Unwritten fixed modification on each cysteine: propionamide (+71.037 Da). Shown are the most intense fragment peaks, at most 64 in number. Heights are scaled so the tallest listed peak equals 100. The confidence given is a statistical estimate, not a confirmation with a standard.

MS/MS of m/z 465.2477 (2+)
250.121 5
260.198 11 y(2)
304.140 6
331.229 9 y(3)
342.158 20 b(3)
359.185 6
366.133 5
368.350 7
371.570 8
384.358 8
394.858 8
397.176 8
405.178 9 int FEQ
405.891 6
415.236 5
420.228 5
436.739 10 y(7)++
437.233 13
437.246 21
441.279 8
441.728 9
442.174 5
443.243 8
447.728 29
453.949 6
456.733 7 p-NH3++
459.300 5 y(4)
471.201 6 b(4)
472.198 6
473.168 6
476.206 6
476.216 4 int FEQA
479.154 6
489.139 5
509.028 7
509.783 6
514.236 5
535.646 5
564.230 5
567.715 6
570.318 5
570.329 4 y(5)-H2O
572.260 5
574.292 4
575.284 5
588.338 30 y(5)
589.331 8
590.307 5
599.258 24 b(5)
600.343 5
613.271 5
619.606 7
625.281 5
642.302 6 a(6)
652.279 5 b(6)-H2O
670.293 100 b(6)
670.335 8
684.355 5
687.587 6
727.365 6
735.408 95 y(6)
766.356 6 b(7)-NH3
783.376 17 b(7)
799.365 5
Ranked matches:
  GHFEQAIK (confidence 0.99)
Elemental formula: C42H64N12O12; Monoisotopic mass: 928.4767 Da; Precursor error: +4.5 ppm; Bonds covered: 7 of 7; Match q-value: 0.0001; Protein's organism: Homo sapiens; Cleavage: one end was not made by the enzyme; Residues the ladder does not order: none

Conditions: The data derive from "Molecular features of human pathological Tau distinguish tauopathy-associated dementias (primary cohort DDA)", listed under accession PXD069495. Material from Homo sapiens was analysed. The peptides result from digestion with trypsin. The peptides were measured on timsTOF Pro.